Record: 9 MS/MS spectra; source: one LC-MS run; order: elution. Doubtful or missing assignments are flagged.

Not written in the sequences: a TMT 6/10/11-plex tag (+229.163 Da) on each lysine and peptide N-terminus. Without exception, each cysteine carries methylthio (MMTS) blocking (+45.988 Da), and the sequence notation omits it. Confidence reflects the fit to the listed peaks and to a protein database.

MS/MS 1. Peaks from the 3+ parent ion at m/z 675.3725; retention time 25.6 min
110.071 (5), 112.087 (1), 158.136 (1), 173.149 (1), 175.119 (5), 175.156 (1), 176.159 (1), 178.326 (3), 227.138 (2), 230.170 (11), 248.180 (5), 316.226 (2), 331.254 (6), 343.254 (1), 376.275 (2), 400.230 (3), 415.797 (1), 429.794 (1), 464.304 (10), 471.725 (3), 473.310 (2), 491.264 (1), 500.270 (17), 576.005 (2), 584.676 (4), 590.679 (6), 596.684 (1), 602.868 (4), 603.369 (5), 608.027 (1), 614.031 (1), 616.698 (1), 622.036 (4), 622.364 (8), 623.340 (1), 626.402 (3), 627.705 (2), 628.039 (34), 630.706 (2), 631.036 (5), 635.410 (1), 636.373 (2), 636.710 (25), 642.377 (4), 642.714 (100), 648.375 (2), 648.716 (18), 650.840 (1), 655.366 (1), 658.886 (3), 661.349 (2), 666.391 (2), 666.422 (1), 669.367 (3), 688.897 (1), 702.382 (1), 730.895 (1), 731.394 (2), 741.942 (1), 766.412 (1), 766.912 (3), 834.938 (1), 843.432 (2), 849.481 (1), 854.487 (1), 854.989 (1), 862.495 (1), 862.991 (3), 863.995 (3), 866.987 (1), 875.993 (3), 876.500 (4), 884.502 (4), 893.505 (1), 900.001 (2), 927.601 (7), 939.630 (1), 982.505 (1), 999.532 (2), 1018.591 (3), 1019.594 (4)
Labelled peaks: {"y1": 175.12, "y3": 400.23, "y9": 999.53, "y9(2+)": 500.27, "b1": 343.25, "b4(2+)": 429.79, "y9-NH3": 982.51, "y9-H2O(2+)": 491.26, "b5-H3PO4": 927.60, "b5-H3PO4(2+)": 464.30, "p-H3PO4(3+)": 642.71, "p-H2O(3+)": 669.37, "imm. R-NH3": 112.09, "whole tag": 230.17}
Candidates, best first: {"LKGTS[Phospho]PSSATRPQR": "very likely"}
Elemental formula: C77[13C]8H149N24[15N]2O28P | From protein: Nuclear pore complex protein Nup93 (Nup93, Q8BJ71) | Measured neutral mass: 2023.096 Da

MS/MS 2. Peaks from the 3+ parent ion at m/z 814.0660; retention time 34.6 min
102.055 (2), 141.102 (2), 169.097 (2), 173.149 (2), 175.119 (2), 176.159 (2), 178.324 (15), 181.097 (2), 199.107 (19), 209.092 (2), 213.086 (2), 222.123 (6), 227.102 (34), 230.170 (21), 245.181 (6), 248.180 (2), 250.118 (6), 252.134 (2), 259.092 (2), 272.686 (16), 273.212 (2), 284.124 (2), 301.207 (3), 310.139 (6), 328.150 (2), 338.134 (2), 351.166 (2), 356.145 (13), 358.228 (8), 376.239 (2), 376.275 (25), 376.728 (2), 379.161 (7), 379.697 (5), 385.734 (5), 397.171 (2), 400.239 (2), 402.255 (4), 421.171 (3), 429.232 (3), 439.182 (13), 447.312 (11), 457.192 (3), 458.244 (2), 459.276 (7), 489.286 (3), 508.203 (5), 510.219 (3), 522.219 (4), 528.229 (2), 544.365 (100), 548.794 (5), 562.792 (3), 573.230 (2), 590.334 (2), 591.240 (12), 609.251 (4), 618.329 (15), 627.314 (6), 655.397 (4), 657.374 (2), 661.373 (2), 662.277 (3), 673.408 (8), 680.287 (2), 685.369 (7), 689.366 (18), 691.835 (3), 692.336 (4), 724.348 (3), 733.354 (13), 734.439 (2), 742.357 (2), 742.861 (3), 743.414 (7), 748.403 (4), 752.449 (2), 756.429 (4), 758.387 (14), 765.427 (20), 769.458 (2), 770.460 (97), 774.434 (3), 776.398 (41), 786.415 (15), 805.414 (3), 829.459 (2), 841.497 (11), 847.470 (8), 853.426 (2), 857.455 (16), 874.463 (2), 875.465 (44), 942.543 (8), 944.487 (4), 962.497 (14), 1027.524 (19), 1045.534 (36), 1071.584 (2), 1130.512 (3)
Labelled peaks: {"y1": 376.28, "y2": 447.31, "y3": 544.37, "y3(2+)": 272.69, "y4": 673.41, "y5": 770.46, "y5(2+)": 385.73, "y6": 841.50, "y7": 942.54, "y8": 1071.58, "b1": 301.21, "b2": 402.26, "b3": 489.29, "b4": 618.33, "b5": 689.37, "b6": 776.40, "b7": 875.47, "b8": 962.50, "y4-H2O": 655.40, "y5-H2O": 752.45, "y5-H2O(2+)": 376.73, "b6-H2O": 758.39, "b7-H2O": 857.46, "b8-H2O": 944.49, "b9-H3PO4": 1045.53, "a1": 273.21, "a4": 590.33, "a5": 661.37, "a6": 748.40, "a7": 847.47, "int(AP-CO)": 141.10, "int(AP)": 169.10, "int(PE-CO)": 199.11, "int(PE-H2O)": 209.09, "int(PE)": 227.10, "int(EE)": 259.09, "int(PEE-H2O)": 338.13, "int(PEE)": 356.15, "int(PEET)": 457.19, "int(PEETA)": 528.23, "imm. E": 102.06, "whole tag": 230.17}
Candidates, best first: {"ATSEASVST[Phospho]PEETAPEPAK": "near certain"}
Elemental formula: C95[13C]8H169N22[15N]2O41P | From protein: Myosin-binding protein H (Mybph, P70402) | Measured neutral mass: 2439.176 Da

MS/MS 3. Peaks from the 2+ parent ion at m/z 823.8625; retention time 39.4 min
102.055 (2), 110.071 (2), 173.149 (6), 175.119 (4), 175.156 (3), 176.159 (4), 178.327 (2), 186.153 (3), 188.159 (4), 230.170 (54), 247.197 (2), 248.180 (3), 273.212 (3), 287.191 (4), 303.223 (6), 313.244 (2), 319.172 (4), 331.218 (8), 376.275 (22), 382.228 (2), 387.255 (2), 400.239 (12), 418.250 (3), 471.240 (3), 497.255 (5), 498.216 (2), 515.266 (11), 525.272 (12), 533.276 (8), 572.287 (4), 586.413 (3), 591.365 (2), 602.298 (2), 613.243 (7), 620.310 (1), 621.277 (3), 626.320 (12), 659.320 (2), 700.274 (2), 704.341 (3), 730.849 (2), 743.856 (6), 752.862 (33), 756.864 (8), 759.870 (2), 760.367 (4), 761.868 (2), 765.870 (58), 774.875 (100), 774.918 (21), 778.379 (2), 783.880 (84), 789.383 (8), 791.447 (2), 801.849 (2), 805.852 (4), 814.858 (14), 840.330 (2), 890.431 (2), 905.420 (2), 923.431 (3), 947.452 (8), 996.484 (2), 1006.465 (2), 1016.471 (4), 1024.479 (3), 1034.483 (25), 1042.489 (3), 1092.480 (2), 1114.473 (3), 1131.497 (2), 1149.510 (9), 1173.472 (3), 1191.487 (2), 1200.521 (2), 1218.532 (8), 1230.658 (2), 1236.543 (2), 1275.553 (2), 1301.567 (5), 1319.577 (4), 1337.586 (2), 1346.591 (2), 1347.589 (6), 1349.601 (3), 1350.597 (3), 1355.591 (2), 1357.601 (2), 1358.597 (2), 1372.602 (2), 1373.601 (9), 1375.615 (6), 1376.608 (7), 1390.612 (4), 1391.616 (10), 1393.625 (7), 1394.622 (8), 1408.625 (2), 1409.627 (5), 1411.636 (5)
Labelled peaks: {"y1": 376.28, "y2": 525.27, "y3": 626.32, "y4": 789.38, "y5": 890.43, "y6": 947.45, "y7": 1034.48, "y8": 1149.51, "b1": 331.22, "b2": 498.22, "b3": 613.24, "b4": 700.27, "y7-H2O": 1016.47, "y8-H2O": 1131.50, "y9-H3PO4": 1218.53, "b2-H3PO4": 400.24, "b3-H3PO4": 515.27, "b4-H3PO4": 602.30, "b5-H3PO4": 659.32, "b6-H3PO4": 760.37, "b6-H2O": 840.33, "b7-H3PO4": 923.43, "b8-H3PO4": 1024.48, "b9-H3PO4": 1173.47, "a1": 303.22, "p-H3PO4(2+)": 774.88, "p-H2O(2+)": 814.86, "whole tag": 230.17}
Candidates, best first: {"TS[Phospho]DSGTYTCK": "near certain"}
Elemental formula: C59[13C]8H110N13[15N]2O26PS2 | From protein: Titin (Ttn, A2ASS6) | Measured neutral mass: 1645.710 Da

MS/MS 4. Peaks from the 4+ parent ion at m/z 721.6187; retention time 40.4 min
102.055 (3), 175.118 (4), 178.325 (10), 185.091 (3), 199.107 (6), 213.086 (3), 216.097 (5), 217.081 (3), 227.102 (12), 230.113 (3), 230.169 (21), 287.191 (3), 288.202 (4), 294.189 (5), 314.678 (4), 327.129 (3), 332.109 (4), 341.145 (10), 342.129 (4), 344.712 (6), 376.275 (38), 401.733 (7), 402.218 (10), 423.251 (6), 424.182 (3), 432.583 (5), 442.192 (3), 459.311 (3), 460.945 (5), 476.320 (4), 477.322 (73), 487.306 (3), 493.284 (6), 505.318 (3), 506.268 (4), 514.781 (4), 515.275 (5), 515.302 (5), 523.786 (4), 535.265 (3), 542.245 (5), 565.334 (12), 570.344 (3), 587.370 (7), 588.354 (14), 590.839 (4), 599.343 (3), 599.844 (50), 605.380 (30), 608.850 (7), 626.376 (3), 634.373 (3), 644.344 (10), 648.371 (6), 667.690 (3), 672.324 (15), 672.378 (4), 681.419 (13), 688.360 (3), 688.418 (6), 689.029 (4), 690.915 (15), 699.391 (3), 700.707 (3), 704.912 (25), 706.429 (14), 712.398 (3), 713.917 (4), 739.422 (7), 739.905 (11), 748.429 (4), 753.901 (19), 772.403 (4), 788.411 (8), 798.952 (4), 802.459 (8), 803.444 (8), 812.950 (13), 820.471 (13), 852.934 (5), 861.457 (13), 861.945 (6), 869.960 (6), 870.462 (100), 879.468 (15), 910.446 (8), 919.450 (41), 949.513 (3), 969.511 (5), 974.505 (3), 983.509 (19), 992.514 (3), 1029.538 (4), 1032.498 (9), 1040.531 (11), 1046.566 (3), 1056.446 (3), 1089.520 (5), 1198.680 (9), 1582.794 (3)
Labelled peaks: {"y1": 376.28, "y2": 477.32, "y3": 605.38, "y4": 706.43, "y5": 820.47, "y6": 949.51, "y7": 1046.57, "y7(2+)": 523.79, "b1": 287.19, "b2": 402.22, "b3": 515.30, "b4": 644.34, "b5": 772.40, "b6(2+)": 565.33, "b9(2+)": 753.90, "b11(2+)": 861.95, "b12(2+)": 919.45, "b14(2+)": 1032.50, "b15(2+)": 1089.52, "y2-H2O": 459.31, "y3-H2O": 587.37, "y3-NH3": 588.35, "y3-H2O(2+)": 294.19, "y4-H2O": 688.42, "y4-H2O(2+)": 344.71, "y5-H2O": 802.46, "y5-NH3": 803.44, "y5-H2O(2+)": 401.73, "y7-NH3": 1029.54, "y7-H2O(2+)": 514.78, "y7-NH3(2+)": 515.28, "b7-H3PO4": 1198.68, "b7-H3PO4(2+)": 599.84, "b8-H3PO4(2+)": 648.37, "b8-H2O(2+)": 688.36, "b9-H3PO4(2+)": 704.91, "b10-H3PO4(2+)": 748.43, "b10-H2O(2+)": 788.41, "b11-H3PO4(2+)": 812.95, "b11-H2O(2+)": 852.93, "b12-H3PO4(2+)": 870.46, "b12-H2O(2+)": 910.45, "b14-H3PO4(2+)": 983.51, "b15-H3PO4(2+)": 1040.53, "a3": 487.31, "int(DP-CO)": 185.09, "int(PE-CO)": 199.11, "int(DP)": 213.09, "int(NT)": 216.10, "int(SE)": 217.08, "int(PE)": 227.10, "int(TQ)": 230.11, "int(SED)": 332.11, "int(PEN)": 341.15, "int(EDP)": 342.13, "int(PENT)": 442.19, "int(PISED)": 542.25, "imm. E": 102.06, "whole tag": 230.17}
Candidates, best first: {"GDLEQKS[Phospho]PISEDPENTQTK": "near certain"}
Elemental formula: C111[13C]12H203N27[15N]3O46P | From protein: CAP-GLY domain containing linker protein 1 (Clip1, F8WIA1) | Measured neutral mass: 2882.446 Da

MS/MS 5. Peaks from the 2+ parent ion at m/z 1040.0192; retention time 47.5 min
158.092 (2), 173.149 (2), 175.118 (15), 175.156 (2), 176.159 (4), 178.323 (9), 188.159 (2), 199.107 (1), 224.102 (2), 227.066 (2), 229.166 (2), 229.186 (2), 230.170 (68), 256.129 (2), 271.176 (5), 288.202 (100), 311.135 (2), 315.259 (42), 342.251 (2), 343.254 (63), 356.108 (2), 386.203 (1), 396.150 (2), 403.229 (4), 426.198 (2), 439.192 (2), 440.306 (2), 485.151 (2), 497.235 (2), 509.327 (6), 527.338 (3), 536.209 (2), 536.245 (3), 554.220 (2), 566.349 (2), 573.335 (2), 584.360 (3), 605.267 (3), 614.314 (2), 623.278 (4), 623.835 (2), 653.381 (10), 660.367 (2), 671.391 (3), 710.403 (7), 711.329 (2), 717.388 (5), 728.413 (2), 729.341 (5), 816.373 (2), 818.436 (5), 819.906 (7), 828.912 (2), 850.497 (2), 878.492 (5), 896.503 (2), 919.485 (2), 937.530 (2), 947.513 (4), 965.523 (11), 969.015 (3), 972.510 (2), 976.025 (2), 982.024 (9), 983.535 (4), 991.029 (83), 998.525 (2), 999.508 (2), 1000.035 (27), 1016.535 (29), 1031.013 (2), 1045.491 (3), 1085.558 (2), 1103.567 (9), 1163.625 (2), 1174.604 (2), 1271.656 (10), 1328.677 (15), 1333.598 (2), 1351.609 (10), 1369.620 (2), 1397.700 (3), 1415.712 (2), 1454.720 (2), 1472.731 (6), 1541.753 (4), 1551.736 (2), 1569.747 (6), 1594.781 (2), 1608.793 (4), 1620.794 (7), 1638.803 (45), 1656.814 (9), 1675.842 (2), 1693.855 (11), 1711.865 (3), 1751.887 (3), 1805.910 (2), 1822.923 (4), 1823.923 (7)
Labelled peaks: {"y1": 175.12, "y2": 288.20, "y3": 403.23, "y5": 573.34, "y6": 660.37, "y7": 717.39, "y8": 818.44, "y9": 919.49, "y10": 1016.54, "y11": 1103.57, "y12": 1174.60, "y13": 1271.66, "y14": 1328.68, "b1": 343.25, "b2": 440.31, "b3": 527.34, "b4": 584.36, "y1-NH3": 158.09, "y2-NH3": 271.18, "y3-NH3": 386.20, "y10-H2O": 998.53, "y10-NH3": 999.51, "y11-H2O": 1085.56, "y15-H3PO4": 1397.70, "y16-H3PO4": 1454.72, "y17-H3PO4": 1541.75, "y18-H3PO4": 1638.80, "y18-H3PO4(2+)": 819.91, "b3-H2O": 509.33, "b4-H2O": 566.35, "b5-H3PO4": 653.38, "b6-H3PO4": 710.40, "b8-H3PO4": 878.49, "b9-H3PO4": 965.52, "b9-H2O": 1045.49, "b11-H3PO4": 1163.63, "b17-H3PO4": 1693.86, "a1": 315.26, "p-H3PO4(2+)": 991.03, "p-H2O(2+)": 1031.01, "int(PT)": 199.11, "int(PAS)": 256.13, "whole tag": 230.17}
Candidates, best first: {"LPSGS[Phospho]GPASPTTGSAVDIR": "likely", "LPS[Phospho]GSGPASPTTGSAVDIR": "long shot"}
From protein: AHNAK nucleoprotein (Ahnak, E9Q616) | Measured neutral mass: 2078.024 Da

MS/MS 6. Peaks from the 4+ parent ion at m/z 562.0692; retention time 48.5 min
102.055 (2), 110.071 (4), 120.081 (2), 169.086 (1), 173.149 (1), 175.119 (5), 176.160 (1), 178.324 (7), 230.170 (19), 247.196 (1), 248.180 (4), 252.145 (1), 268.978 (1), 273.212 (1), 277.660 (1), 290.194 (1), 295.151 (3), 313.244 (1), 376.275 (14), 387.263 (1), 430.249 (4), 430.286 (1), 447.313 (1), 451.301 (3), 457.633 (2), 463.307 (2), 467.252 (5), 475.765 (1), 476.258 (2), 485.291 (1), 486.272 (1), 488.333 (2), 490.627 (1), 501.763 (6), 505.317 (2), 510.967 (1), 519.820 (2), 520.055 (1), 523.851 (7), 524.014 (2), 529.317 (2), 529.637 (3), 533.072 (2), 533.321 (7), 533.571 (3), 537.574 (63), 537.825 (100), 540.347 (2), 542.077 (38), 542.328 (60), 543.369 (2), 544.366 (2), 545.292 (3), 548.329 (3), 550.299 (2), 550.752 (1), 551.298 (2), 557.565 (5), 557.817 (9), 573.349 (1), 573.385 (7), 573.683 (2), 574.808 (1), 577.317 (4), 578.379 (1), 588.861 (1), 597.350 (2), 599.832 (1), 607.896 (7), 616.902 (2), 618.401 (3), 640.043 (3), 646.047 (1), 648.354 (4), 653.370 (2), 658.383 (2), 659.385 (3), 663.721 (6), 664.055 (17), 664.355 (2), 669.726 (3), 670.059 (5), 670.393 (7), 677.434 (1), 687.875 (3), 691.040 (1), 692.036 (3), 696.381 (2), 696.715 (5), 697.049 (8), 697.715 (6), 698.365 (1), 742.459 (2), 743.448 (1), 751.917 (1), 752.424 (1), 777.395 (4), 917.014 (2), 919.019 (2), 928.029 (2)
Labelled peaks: {"y1": 376.28, "y2": 505.32, "y3": 618.40, "y4(2+)": 488.33, "y5(2+)": 523.85, "y6(2+)": 573.39, "b2": 430.25, "b3": 577.32, "b4": 648.35, "b5": 777.40, "b6(2+)": 467.25, "b7(2+)": 550.75, "y7-H3PO4(2+)": 607.90, "b7-H3PO4(2+)": 501.76, "b8-H3PO4(2+)": 551.30, "a1": 273.21, "p-H3PO4(4+)": 537.57, "p-H2O(4+)": 557.57, "p-NH3(4+)": 557.82, "imm. E": 102.06, "imm. F": 120.08, "whole tag": 230.17, "p-H3PO4(4+)+i": 537.83}
Candidates, best first: {"AEFAERS[Phospho]VAKLEK": "near certain"}
Elemental formula: C89[13C]12H169N21[15N]3O30P | Measured neutral mass: 2244.248 Da

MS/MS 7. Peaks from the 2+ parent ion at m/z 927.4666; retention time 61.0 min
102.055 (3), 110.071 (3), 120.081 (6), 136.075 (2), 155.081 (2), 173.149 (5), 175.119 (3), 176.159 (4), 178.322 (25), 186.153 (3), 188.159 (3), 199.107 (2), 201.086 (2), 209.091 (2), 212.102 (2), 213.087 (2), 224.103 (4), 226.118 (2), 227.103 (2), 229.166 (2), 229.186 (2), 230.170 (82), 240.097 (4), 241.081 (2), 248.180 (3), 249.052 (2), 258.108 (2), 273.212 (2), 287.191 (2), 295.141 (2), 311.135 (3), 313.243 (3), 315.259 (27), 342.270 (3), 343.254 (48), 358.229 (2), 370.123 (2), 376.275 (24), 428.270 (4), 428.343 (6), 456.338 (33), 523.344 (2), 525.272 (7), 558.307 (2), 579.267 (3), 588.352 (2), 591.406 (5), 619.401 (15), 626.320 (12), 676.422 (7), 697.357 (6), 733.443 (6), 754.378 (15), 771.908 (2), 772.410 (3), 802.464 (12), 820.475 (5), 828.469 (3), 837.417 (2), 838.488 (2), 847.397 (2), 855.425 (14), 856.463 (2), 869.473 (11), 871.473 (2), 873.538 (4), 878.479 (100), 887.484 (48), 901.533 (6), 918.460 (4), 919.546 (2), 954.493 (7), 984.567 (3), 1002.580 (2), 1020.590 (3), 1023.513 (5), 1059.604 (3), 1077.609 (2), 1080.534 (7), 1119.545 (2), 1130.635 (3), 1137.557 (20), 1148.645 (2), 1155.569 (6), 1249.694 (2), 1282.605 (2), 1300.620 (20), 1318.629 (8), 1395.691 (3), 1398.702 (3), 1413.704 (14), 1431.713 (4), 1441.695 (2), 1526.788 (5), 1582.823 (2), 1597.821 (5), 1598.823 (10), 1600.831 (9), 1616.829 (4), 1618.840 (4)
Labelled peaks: {"y1": 376.28, "y2": 525.27, "y3": 626.32, "y4": 697.36, "y5": 754.38, "y6": 855.43, "y7": 954.49, "b1": 343.25, "b2": 456.34, "b3": 619.40, "b4": 676.42, "b5": 733.44, "y6-H2O": 837.42, "y8-H3PO4": 1023.51, "y9-H3PO4": 1080.53, "y10-H3PO4": 1137.56, "y11-H3PO4": 1300.62, "y12-H3PO4": 1413.70, "b6-H3PO4": 802.46, "b7-H3PO4": 901.53, "b8-H3PO4": 1002.58, "b9-H3PO4": 1059.60, "b10-H3PO4": 1130.64, "a1": 315.26, "a2": 428.34, "a3": 591.41, "p-H3PO4(2+)": 878.48, "p-H2O(2+)": 918.46, "imm. Y": 136.08, "whole tag": 230.17}
Candidates, best first: {"IIYGGS[Phospho]VTGATCK": "very likely"}
Elemental formula: C72[13C]8H135N16[15N]2O25PS2 | From protein: Triosephosphate isomerase (Tpi1, P17751) | Measured neutral mass: 1852.919 Da

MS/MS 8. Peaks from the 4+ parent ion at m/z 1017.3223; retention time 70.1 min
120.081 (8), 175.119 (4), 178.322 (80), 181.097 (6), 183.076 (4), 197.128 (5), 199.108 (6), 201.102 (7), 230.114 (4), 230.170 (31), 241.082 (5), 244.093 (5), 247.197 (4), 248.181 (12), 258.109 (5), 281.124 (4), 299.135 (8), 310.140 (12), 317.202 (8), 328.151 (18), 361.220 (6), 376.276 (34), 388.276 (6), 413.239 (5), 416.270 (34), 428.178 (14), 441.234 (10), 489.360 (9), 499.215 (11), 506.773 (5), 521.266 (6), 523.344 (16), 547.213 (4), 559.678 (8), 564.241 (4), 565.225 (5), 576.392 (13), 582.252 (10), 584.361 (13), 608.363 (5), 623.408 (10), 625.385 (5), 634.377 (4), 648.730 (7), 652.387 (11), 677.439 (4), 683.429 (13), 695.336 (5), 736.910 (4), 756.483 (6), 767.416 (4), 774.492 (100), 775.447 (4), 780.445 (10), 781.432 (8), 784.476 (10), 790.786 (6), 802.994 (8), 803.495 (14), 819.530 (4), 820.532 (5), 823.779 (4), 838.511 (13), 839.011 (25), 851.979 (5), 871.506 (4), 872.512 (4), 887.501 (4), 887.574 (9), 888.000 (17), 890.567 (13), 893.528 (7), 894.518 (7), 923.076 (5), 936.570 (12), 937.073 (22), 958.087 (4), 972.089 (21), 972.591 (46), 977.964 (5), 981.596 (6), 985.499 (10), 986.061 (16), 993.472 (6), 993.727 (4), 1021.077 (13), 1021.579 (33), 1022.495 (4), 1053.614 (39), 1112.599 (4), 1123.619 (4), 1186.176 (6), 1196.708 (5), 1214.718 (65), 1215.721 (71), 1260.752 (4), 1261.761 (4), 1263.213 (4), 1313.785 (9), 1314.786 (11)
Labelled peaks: {"y1": 376.28, "y2": 489.36, "y3": 576.39, "y4": 677.44, "y5": 774.49, "y6": 887.57, "y9": 1214.72, "y10": 1313.79, "b1": 317.20, "b2": 416.27, "b4": 584.36, "b5": 683.43, "b6": 784.48, "b7": 871.51, "b12(2+)": 851.98, "b13(2+)": 887.50, "b16(2+)": 1021.08, "y5-H2O": 756.48, "y9-H2O": 1196.71, "b9-H3PO4": 1053.61, "b12-H3PO4(2+)": 802.99, "b13-H3PO4(2+)": 838.51, "b15-H3PO4(2+)": 936.57, "b16-H3PO4(2+)": 972.09, "a2": 388.28, "int(PSN-H2O)": 281.12, "int(PSN)": 299.14, "int(PTE-H2O)": 310.14, "int(PTE)": 328.15, "int(PSNE)": 428.18, "int(PTEI)": 441.23, "int(PSNEA)": 499.22, "int(PPKA)": 623.41, "int(PPKAPV)": 819.53, "whole tag": 230.17, "b12-H3PO4(2+)+i": 803.50, "b13-H3PO4(2+)+i": 839.01, "b7+i": 872.51, "b15-H3PO4(2+)+i": 937.07, "b16-H3PO4(2+)+i": 972.59, "y9+i": 1215.72, "y10+i": 1314.79}
Candidates, best first: {"SVPAVTSLS[Phospho]PPKAPVAPSNEATIVPTEIPTSLK": "very likely", "SVPAVTS[Phospho]LSPPKAPVAPSNEATIVPTEIPTSLK": "long shot"}
Elemental formula: C172[13C]12H309N39[15N]3O57P | From protein: Nascent polypeptide-associated complex subunit alpha, muscle-specific form (Naca, P70670) | Measured neutral mass: 4065.260 Da

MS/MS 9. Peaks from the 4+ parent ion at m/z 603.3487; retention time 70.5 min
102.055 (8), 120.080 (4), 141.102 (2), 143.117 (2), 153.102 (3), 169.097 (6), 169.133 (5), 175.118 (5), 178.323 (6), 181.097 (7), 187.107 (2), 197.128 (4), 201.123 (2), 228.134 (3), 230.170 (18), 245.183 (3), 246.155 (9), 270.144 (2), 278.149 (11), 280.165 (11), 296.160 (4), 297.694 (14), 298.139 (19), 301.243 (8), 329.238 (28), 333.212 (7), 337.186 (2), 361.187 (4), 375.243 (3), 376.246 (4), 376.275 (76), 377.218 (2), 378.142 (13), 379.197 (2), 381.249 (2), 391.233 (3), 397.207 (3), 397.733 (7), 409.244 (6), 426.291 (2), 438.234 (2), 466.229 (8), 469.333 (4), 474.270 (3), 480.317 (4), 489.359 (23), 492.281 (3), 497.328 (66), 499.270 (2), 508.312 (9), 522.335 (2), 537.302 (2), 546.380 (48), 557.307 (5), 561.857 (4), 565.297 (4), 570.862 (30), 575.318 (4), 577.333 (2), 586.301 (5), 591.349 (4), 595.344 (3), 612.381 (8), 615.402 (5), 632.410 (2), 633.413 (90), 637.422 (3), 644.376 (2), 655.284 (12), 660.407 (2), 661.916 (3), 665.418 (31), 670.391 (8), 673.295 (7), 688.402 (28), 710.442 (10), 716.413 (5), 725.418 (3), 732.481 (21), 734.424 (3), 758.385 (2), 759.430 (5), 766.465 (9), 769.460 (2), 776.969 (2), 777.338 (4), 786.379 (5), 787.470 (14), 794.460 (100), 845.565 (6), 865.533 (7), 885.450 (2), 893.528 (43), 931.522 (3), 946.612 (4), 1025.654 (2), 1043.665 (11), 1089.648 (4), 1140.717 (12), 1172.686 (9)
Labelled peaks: {"y1": 376.28, "y2": 489.36, "y2(2+)": 245.18, "y3": 546.38, "y4": 633.41, "y5": 732.48, "y6": 845.57, "y7": 946.61, "y8": 1043.67, "y8(2+)": 522.34, "y9": 1140.72, "y9(2+)": 570.86, "y12(2+)": 759.43, "b1": 329.24, "b2": 426.29, "b3": 497.33, "b5": 665.42, "b6": 794.46, "b7": 893.53, "b9": 1089.65, "y4-H2O": 615.40, "y8-H2O": 1025.65, "y9-H2O(2+)": 561.86, "y10-H3PO4(2+)": 612.38, "y11-H3PO4(2+)": 661.92, "y12-H3PO4(2+)": 710.44, "b10-H3PO4": 1172.69, "a1": 301.24, "a3": 469.33, "a5": 637.42, "a6": 766.47, "a7": 865.53, "int(PA-CO)": 141.10, "int(PA)": 169.10, "int(VP-CO)": 169.13, "int(VS)": 187.11, "int(VP)": 197.13, "int(PPT-H2O)": 278.15, "int(PPT)": 296.16, "int(PAE)": 298.14, "int(PAPA)": 337.19, "int(PVT[Phospho])": 378.14, "int(PAEV)": 397.21, "int(PPTL)": 409.24, "int(PAPAE)": 466.23, "int(PPTLV)": 508.31, "int(PAPAEV)": 565.30, "int(PPTLVS)": 595.34, "int(PVT[Phospho]PPT)": 673.30, "imm. E": 102.06, "whole tag": 230.17}
Candidates, best first: {"VPAPAEVPVT[Phospho]PPTLVSGLK": "near certain"}
Elemental formula: C103[13C]8H187N22[15N]2O32P | From protein: Titin (Ttn, A2ASS6) | Measured neutral mass: 2409.366 Da

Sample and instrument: Derived from Mus musculus. Experimental condition: strain: C57BL/6J; material: quadriceps muscle; extract: TiO2 phosphopeptide enrichment (acetyl-lysine flow-through); sex: female; mixed groups: young, aged, aged + Corylin, pooled reference. The digestion used trypsin. Instrument = Orbitrap Fusion Lumos.